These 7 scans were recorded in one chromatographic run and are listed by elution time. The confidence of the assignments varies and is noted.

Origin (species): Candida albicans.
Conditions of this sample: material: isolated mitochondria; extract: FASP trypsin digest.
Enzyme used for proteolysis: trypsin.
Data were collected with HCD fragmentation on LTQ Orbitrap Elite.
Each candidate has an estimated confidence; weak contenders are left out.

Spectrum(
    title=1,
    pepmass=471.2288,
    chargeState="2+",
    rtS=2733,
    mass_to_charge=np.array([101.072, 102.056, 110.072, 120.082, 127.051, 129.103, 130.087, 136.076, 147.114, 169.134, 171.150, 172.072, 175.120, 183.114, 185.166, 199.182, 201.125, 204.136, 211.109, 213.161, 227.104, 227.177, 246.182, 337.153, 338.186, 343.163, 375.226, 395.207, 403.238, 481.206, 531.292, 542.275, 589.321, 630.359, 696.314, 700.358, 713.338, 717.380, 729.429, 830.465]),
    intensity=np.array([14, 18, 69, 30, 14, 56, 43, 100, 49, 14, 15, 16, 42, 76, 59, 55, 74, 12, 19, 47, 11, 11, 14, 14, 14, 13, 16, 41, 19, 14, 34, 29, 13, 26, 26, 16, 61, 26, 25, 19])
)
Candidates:
1. EVGNFGYR 99%
Assignments: 102.056 -> a1 | 120.082 -> immonium F | 136.076 -> immonium Y | 175.120 -> y1 | 201.125 -> a2 | 211.109 -> b2-H2O | 338.186 -> y2 | 395.207 -> y3 | 542.275 -> y4 | 696.314 -> y6-NH3 | 713.338 -> y6

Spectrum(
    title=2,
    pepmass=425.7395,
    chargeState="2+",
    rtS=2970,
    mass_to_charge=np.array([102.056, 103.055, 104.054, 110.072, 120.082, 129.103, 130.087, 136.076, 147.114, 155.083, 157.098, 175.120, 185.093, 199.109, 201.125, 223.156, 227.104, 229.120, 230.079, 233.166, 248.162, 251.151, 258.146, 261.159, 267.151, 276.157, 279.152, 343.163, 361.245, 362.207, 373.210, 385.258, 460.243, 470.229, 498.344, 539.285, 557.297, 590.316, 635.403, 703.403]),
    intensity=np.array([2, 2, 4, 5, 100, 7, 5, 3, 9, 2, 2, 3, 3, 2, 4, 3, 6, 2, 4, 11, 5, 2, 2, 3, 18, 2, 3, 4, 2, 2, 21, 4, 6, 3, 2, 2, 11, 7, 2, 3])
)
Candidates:
1. VEFLTNK 50%
2. FINDLTK 25%
3. another sequence or form 25%
Different peptides fit this precursor.
Assignments (top candidate): 102.056 -> immonium E | 120.082 -> immonium F | 129.103 -> y1-H2O | 130.087 -> y1-NH3 | 147.114 -> y1 | 201.125 -> a2 | 229.120 -> b2 | 261.159 -> y2 | 362.207 -> y3 | 590.316 -> b5

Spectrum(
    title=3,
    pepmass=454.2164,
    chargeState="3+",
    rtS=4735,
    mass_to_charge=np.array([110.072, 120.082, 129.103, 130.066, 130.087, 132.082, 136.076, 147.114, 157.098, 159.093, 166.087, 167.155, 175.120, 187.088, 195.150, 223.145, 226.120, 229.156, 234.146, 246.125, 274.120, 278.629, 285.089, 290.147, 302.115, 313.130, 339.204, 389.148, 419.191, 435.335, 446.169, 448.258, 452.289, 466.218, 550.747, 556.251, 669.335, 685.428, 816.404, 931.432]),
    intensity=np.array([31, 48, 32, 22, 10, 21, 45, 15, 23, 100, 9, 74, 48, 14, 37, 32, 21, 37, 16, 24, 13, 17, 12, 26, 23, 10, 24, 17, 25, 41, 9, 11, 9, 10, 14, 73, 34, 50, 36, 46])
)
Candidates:
1. VGSWDFIHEDR 99%
Assignments: 110.072 -> immonium H | 120.082 -> immonium F | 129.103 -> a2 | 157.098 -> b2 | 159.093 -> immonium W | 175.120 -> y1 | 226.120 -> b3-H2O | 246.125 -> internal-SW-CO | 274.120 -> internal-SW | 278.629 -> y4++ | 290.147 -> y2 | 302.115 -> internal-WD | 389.148 -> internal-SWD | 419.191 -> y3 | 446.169 -> internal-GSWD | 466.218 -> y7++ | 550.747 -> y8-NH3++ | 556.251 -> y4 | 669.335 -> y5 | 816.404 -> y6 | 931.432 -> y7

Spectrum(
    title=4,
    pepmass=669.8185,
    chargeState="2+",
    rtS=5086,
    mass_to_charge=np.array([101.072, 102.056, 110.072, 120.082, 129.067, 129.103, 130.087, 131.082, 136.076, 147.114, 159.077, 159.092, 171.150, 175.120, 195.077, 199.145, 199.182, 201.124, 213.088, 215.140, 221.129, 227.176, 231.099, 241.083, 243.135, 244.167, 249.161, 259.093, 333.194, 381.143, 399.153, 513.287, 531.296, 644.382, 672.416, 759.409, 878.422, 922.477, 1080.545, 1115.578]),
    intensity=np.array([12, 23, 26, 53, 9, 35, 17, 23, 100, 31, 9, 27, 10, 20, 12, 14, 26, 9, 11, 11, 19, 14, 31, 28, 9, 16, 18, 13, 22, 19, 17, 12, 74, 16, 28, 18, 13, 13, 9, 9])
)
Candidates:
1. EEGTYDIPTWK 99%
Assignments: 102.056 -> a1 | 129.103 -> y1-H2O | 130.087 -> y1-NH3 | 131.082 -> internal-GT-CO | 136.076 -> immonium Y | 147.114 -> y1 | 159.077 -> internal-GT | 159.092 -> immonium W | 231.099 -> a2 | 241.083 -> b2-H2O | 259.093 -> b2 | 333.194 -> y2 | 399.153 -> b4-H2O | 513.287 -> y4-H2O | 531.296 -> y4 | 644.382 -> y5 | 759.409 -> y6 | 922.477 -> y7 | 1080.545 -> y9

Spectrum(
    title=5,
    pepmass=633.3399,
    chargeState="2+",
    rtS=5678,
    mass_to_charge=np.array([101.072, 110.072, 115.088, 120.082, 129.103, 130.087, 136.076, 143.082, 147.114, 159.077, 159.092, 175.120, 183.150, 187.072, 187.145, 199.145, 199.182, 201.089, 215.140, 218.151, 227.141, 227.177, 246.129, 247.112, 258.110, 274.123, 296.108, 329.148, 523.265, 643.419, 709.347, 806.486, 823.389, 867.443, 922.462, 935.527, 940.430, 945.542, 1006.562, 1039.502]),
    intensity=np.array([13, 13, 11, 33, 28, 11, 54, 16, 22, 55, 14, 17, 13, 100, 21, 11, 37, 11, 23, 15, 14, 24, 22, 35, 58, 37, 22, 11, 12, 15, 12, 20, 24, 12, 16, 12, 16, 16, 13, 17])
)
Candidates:
1. ILVSLDDESFK 90%
Assignments: 120.082 -> immonium F | 129.103 -> y1-H2O | 130.087 -> y1-NH3 | 147.114 -> y1 | 199.182 -> a2 | 227.177 -> b2 | 867.443 -> b8-H2O | 940.430 -> y8 | 1039.502 -> y9

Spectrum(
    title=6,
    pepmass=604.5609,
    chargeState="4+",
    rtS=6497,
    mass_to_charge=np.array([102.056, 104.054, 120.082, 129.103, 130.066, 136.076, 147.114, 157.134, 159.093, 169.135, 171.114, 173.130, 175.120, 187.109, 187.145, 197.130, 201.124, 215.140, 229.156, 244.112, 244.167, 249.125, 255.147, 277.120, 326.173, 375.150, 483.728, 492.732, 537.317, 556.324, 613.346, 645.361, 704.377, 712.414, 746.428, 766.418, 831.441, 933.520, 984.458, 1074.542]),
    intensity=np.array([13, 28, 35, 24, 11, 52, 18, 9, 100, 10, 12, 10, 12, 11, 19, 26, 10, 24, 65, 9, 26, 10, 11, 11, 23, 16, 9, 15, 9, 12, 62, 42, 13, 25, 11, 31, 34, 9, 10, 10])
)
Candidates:
1. QATFHAEQAIAYGTDVVGGINPR 60%
2. another sequence or form 40%
Assignments: 102.056 -> immonium E | 120.082 -> immonium F | 136.076 -> immonium Y | 175.120 -> y1 | 255.147 -> y2-NH3 | 483.728 -> b9-H2O++ | 492.732 -> b9++ | 556.324 -> y5 | 613.346 -> y6 | 712.414 -> y7 | 984.458 -> b9

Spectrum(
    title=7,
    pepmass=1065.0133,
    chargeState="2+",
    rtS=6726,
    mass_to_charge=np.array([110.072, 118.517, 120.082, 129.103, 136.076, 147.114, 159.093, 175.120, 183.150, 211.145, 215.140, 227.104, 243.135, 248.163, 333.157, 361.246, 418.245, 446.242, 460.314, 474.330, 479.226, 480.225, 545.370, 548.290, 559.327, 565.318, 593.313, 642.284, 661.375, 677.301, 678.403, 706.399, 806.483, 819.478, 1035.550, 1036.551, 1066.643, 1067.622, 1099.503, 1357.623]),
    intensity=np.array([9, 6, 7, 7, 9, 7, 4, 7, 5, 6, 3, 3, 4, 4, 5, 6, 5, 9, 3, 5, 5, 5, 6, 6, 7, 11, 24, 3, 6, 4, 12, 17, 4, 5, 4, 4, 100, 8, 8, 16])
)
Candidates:
1. VANNPLYPDDEDYYLSIK 60%
2. another sequence or form 40%
Assignments: 129.103 -> y1-H2O | 136.076 -> immonium Y | 147.114 -> y1 | 460.314 -> y4 | 479.226 -> b5-NH3 | 1099.503 -> b10 | 1357.623 -> y11